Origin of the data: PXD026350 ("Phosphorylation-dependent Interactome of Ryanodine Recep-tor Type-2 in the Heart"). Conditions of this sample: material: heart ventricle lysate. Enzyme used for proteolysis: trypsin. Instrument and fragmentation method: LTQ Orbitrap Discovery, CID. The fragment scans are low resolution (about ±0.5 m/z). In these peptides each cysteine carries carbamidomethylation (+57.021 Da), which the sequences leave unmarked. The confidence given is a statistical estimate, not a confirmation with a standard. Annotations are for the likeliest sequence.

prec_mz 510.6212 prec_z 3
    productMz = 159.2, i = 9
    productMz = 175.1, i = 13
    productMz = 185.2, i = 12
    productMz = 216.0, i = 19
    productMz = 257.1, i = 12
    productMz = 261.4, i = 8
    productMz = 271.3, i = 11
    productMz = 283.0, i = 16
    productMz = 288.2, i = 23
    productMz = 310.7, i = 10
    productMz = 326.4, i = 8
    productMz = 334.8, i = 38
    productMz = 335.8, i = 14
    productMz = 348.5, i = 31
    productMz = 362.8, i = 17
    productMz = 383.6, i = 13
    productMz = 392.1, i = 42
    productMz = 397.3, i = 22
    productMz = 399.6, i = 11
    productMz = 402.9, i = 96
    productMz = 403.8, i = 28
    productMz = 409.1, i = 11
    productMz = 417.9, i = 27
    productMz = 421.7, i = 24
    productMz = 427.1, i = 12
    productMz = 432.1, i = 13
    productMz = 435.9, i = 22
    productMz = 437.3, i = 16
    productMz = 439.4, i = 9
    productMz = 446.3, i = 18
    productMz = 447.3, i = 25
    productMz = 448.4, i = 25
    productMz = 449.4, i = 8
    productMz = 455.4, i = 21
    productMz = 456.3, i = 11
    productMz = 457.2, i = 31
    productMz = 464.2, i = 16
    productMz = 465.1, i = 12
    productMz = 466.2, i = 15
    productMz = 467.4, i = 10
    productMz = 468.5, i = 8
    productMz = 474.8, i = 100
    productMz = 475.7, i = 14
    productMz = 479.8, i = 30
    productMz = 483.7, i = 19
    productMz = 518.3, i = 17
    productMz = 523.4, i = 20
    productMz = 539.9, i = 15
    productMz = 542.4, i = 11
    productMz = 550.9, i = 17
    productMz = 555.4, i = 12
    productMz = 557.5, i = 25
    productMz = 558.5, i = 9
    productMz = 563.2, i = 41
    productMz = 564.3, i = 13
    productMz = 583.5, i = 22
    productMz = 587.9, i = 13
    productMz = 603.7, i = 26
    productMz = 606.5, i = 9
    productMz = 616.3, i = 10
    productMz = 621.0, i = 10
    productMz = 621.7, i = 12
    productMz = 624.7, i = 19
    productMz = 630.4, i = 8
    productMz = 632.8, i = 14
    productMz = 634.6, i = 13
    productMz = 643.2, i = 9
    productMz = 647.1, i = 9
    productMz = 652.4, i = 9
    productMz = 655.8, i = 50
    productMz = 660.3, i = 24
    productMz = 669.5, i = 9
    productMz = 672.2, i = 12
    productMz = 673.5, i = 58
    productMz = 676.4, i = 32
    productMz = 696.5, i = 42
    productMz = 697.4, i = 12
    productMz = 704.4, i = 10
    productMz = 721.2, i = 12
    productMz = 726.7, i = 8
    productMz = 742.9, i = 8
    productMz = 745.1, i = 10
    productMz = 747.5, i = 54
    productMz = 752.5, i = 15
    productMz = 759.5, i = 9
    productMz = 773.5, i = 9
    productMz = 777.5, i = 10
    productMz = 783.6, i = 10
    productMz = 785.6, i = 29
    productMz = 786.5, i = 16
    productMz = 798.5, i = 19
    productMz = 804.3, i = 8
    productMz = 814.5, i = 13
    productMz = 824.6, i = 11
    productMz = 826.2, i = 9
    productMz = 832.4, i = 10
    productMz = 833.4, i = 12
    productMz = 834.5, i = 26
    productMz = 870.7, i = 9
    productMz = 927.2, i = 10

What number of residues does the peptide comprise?
14 residues.

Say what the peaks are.
y1 +R at 175.1, y2 +I at 288.2, y6 at 660.3, y7 +S at 747.5, y8 +S at 834.5, y8^2 at 417.9, y12^2 at 673.5, b2 +AL at 185.2, b5 +NRQ at 583.5, b6 +L at 696.5, b7 +S at 783.6, b7^2 at 392.1, b8^2 +S at 435.9, b11^2 +GVS at 557.5, a3 or y2-NH3 at 271.3, b4 or b9-H2O^2 at 455.4, b6 iso1 at 697.4

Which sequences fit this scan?
ALNRQLSSGVSEIR
ID confidence: confident